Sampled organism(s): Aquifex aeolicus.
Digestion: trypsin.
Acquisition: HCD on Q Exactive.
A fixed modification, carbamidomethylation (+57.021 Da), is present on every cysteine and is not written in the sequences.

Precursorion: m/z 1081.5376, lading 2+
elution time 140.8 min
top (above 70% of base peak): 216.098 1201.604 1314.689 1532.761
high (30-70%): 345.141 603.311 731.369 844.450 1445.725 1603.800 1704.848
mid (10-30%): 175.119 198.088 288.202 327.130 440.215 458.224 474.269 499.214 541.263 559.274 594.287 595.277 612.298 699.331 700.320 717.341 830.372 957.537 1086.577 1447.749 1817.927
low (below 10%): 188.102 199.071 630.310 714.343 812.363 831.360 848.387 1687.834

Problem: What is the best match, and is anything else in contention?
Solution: NTELTASMIDEILQEGEIR - confident

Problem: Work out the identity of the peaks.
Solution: 175.12 y1, 188.10 a2, 198.09 b2-H2O, 199.07 b2-NH3, 216.10 b2, 288.20 y2, 327.13 b3-H2O, 345.14 b3, 440.22 b4-H2O, 458.22 b4, 474.27 y4, 541.26 b5-H2O, 559.27 b5, 603.31 y5, 612.30 b6-H2O, 630.31 b6, 699.33 b7-H2O, 700.32 b7-NH3, 714.34 y6-NH3, 717.34 b7, 731.37 y6, 830.37 b8-H2O, 831.36 b8-NH3, 844.45 y7, 848.39 b8, 957.54 y8, 1086.58 y9, 1201.60 y10, 1314.69 y11, 1445.73 y12, 1532.76 y13, 1603.80 y14, 1687.83 y15-NH3, 1704.85 y15, 1817.93 y16

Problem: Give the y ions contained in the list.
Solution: y1, y2, y4, y5, y6, y7, y8, y9, y10, y11, y12, y13, y14, y15 and y16.

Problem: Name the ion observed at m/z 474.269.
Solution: m/z: 474.269 | Ion: y4 | Description: the last 4 residues (GEIR), charge 1+

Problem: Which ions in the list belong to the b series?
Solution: b2, b3, b4, b5, b6, b7 and b8.

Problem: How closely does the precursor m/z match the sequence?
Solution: Calculated m/z 1081.5359 implies an error of +1.6 ppm.